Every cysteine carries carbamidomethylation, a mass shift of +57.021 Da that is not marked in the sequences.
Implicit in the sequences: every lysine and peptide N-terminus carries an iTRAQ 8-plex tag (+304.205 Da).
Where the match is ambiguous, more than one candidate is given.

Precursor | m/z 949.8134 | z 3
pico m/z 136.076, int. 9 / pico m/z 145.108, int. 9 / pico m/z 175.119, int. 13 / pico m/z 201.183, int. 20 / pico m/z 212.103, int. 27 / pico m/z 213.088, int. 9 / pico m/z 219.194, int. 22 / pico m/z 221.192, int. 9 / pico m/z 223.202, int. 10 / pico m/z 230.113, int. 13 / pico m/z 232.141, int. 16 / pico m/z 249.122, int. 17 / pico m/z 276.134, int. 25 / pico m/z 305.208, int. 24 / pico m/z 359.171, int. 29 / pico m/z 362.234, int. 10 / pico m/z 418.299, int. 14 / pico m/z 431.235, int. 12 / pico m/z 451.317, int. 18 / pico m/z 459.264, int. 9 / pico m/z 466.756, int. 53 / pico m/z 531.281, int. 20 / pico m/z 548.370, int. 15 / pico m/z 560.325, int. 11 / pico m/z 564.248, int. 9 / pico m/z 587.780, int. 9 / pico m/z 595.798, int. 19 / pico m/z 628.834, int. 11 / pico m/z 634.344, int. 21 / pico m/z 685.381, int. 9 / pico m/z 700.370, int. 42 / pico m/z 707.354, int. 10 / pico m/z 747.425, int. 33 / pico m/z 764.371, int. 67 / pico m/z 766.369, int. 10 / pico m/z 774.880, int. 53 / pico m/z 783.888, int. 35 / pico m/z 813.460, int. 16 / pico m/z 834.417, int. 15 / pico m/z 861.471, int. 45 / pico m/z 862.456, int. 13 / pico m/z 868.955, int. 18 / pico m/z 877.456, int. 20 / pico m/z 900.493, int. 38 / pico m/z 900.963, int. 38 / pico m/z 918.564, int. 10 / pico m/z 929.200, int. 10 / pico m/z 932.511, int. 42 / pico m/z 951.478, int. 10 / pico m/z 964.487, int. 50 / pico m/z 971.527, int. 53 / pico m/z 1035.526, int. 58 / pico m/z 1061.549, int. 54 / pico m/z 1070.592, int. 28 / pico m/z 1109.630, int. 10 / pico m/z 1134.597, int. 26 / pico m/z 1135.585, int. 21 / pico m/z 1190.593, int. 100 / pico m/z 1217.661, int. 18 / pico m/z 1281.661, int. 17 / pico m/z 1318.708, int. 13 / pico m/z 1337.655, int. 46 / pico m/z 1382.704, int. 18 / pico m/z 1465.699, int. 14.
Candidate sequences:
- GNGTLNAEEFQTFVASIGM[Oxidation]TNLGR - confident, 99%
Modified residues: oxidation on M19
Elemental formula: C115[13C]7H195N34[15N]O41S
Theoretical neutral mass: 2846.4176 Da
Share of listed intensity explained: 62%
Backbone bonds with an ion: 19 of 23
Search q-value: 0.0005
Taxon: Phaeodactylum tricornutum
Precursor neutral mass: 2846.418 Da
Order not shown by the fragments: N2-T4, M19-T20, N21-L22
Peak identities: 1190.59 [b9], 764.37 [y7], 1035.53 [y10], 1061.55 [b8], 971.53 [y10-CH4SO], 964.49 [y9], 1337.66 [b10], 861.47 [b6], 700.37 [y7-CH4SO], 932.51 [b7], 900.49 [y9-CH4SO], 747.43 [b5], 1070.59 [y11-CH4SO], 212.10 [int QT-H2O], 1134.60 [y11], 276.13 [int FQ], 634.34 [b4], 877.46 [y8], 1217.66 [y12-CH4SO], 1382.70 [y13], 1281.66 [y12], 249.12 [int TF], 232.14 [y2], 813.46 [y8-CH4SO], 1465.70 [b11], 1318.71 [y13-CH4SO], 230.11 [int QT], 175.12 [y1], 707.35 [y6], 362.23 [b1], 459.26 [y4]

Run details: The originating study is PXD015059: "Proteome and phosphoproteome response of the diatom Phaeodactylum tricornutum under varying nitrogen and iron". Taxonomy: Phaeodactylum tricornutum. The sample was digested using trypsin. The mass spectrometer was LTQ Orbitrap Velos.